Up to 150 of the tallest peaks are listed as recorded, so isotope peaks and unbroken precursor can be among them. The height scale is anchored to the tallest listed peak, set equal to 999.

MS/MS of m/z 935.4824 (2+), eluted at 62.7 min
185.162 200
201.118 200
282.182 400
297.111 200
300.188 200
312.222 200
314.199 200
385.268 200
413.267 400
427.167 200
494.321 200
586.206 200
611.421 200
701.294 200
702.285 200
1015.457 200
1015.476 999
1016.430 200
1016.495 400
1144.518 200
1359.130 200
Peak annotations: 1015.476 is y10, 1144.518 is y11, 300.188 is b3, 611.421 is b6, 282.182 is b3-H2O
Putative IDs:
* VTVLVVDEPGTDNTDPAK - low, 60%
Neutral mass: 1868.950 Da

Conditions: Sample: Chlamydomonas reinhardtii. The digesting enzyme was trypsin. Tandem mass spectra were obtained on TripleTOF 5600.